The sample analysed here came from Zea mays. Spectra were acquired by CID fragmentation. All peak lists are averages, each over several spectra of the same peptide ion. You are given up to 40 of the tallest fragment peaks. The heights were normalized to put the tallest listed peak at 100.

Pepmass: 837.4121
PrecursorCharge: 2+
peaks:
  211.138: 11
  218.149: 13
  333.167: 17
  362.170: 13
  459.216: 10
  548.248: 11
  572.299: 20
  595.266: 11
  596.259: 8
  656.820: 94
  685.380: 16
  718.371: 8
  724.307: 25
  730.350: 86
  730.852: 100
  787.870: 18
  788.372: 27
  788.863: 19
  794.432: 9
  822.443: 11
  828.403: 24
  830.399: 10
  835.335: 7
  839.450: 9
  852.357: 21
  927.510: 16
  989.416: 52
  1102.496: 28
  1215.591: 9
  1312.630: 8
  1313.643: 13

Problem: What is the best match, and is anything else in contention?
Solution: VDFPILHQEFDDAK
Match confidence: confident, 99%
Could also be: -

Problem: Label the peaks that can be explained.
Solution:
730.852 → y12²⁺ isotope
656.820 → y11²⁺
730.350 → y12²⁺
989.416 → y8
1102.496 → y9
788.372 → y13²⁺ isotope
724.307 → y6
828.403 → parent-H2O²⁺
852.357 → y7
572.299 → b5
788.863 → y13²⁺ 2nd isotope
787.870 → y13²⁺
333.167 → y3
685.380 → b6
218.149 → y2
362.170 → b3
595.266 → y5
822.443 → b7
211.138 → internal PI
459.216 → b4
1215.591 → y10
794.432 → a7
596.259 → y5 isotope
1312.630 → y11
718.371 → internal PILHQE
835.335 → y7-NH3